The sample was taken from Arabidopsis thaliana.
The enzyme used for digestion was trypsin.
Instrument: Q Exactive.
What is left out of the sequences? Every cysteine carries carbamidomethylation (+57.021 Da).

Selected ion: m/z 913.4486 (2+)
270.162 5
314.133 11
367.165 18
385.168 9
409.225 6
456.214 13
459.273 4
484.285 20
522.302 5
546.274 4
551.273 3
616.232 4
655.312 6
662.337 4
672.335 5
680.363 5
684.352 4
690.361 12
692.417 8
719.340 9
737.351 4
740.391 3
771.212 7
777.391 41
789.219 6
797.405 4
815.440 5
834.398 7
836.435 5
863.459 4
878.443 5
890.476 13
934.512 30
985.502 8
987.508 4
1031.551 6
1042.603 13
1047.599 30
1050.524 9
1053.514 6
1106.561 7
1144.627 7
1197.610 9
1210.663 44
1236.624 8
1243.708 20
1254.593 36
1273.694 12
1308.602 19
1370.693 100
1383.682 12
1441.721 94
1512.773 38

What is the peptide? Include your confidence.
DPTAACYLNQGLLFSR
Probability correct: 0.99

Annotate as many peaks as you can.
409.225 (y3); 522.302 (y4); 692.417 (y6); 934.512 (y8); 1047.599 (y9); 1210.663 (y10); 1370.693 (y11); 1441.721 (y12); 1512.773 (y13); 314.133 (b3); 385.168 (b4); 456.214 (b5); 616.232 (b6); 367.165 (b4-H2O)

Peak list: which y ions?
y3, y4, y6, y8, y9, y10, y11, y12 and y13.

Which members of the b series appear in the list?
b3, b4, b5 and b6.

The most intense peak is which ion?
m/z 1370.693 represents y11, namely the last 11 residues (CYLNQGLLFSR), charge 1+.

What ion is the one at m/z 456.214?
m/z 456.214 is assigned as b5, that is, the first 5 residues (DPTAA), charge 1+.